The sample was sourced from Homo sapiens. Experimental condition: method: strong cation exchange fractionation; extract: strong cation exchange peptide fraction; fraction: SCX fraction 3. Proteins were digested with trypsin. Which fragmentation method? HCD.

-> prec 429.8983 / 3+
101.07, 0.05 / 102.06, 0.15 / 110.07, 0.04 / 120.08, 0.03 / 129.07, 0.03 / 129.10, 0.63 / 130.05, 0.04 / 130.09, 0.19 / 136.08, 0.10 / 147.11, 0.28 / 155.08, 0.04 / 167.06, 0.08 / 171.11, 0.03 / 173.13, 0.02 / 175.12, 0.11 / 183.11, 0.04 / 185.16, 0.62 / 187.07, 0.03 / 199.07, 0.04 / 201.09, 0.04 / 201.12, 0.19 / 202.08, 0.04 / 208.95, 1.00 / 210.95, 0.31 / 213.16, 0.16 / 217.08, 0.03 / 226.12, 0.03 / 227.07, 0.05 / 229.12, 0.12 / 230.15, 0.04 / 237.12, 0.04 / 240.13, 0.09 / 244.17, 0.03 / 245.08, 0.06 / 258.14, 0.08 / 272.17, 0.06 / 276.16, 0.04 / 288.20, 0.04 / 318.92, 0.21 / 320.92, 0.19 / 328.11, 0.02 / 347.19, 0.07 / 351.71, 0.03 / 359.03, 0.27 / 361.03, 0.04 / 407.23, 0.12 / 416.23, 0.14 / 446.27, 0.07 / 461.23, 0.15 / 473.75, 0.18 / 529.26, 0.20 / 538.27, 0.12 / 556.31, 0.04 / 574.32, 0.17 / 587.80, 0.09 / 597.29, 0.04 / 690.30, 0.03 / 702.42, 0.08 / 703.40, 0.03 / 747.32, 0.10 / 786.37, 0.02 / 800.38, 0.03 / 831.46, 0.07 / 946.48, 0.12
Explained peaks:
y(1): 147.11
y(2): 276.16
y(3): 347.19
y(4): 461.23
y(5): 574.32
y(6): 702.42
y(6) 2+: 351.71
y(7): 831.46
y(7) 2+: 416.23
y(8): 946.48
y(8) 2+: 473.75
y(9) 2+: 538.27
y(10) 2+: 587.80
b(2): 213.16
y(1)-H2O: 129.10
y(1)-NH3: 130.09
y(2)-H2O: 258.14
y(5)-H2O: 556.31
y(7)-H2O 2+: 407.23
y(9)-H2O 2+: 529.26
a(2): 185.16
imm E: 102.06
Peptide call: IVEN(deam)EKINAEK - 99%
Elemental formula: C55H94N14O21 | Intensity explained: 49% | Source protein: Protein dpy-30 homolog (DPY30, Q9C005) | Taxon: Homo sapiens